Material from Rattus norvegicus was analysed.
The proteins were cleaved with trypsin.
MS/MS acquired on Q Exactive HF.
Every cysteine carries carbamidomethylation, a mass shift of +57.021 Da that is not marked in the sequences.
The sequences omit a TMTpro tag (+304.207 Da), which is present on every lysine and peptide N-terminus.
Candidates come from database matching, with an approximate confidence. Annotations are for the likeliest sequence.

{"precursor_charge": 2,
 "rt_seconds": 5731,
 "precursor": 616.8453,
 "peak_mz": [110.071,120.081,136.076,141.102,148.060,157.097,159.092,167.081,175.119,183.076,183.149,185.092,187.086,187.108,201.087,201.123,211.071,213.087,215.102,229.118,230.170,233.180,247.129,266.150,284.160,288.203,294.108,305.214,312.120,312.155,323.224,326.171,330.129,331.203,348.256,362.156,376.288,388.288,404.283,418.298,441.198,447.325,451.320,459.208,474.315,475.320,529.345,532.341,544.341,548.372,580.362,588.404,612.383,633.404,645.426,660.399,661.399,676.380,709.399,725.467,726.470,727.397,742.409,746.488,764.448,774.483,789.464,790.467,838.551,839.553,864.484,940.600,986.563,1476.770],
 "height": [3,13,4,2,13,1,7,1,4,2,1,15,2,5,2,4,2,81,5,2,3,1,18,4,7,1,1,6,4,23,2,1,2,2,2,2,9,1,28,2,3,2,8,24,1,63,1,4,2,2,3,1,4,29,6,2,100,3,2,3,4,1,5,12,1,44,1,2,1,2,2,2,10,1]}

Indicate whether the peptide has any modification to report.
No.

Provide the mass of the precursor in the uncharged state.
1231.676 Da, obtained as 2 × (m/z − 1.00728).

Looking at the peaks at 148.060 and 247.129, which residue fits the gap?
They sit 99.069 apart, and that matches valine (V) (residue mass 99.068).

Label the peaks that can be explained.
b3 661.40; int(PD) 213.09; b2 475.32; b4 774.48; a3 633.40; b1 404.28; y4 459.21; int(PDV) 312.16; y2 247.13; int(PD-CO) 185.09; y1 148.06; a4 746.49; b6 986.56; a1 376.29; imm W 159.09; whole tag 305.21; int(DV) 215.10; int(DV-CO) 187.11; y4-H2O 441.20; a2 447.33; y3 362.16; y2-H2O 229.12; int(IPD) 326.17

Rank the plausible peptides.
VAWIPDVE 0.99

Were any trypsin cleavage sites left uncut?
No missed cleavages.